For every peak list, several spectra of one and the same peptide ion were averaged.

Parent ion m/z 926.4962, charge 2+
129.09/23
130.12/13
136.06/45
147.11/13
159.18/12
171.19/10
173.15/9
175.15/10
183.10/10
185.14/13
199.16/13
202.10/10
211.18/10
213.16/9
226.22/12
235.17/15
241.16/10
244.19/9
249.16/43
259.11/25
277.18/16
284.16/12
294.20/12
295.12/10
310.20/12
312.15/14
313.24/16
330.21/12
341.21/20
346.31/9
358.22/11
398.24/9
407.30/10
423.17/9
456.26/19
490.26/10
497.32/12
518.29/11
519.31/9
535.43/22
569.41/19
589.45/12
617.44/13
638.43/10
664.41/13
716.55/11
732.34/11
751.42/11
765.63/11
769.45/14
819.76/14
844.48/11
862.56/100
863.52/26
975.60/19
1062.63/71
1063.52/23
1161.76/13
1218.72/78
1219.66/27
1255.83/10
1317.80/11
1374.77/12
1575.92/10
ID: YISNGVGVSLPTEQLFK
Certainty: 0.99
Modifications: none; Molecular formula: C85H134N20O26; Calculated monoisotopic mass: 1850.9778 Da; Order not shown by the fragments: Y1-I2, S3-N4, P11-T12, E13-Q14
Assigned peaks:
129.09,y1-H2O+
147.11,y1+
249.16,a2+
259.11,b2-H2O+
277.18,b2+
294.20,y2+
346.31,b3-H2O+
407.30,y3+
518.29,b5-NH3+ or y4-NH3+
535.43,y4+ or b5+
617.44,b6-NH3+
664.41,y5+
844.48,y7-H2O+
862.56,y7+
863.52,y7+ 13C
975.60,y8+
1062.63,y9+
1063.52,y9+ 13C
1161.76,y10+
1218.72,y11+
1219.66,y11+ 13C
1317.80,y12+
1374.77,y13+
1575.92,y15+

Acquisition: The sample was obtained from Zea mays. For these spectra the fragmentation method was HCD. Fragment tolerance: 0.5 m/z.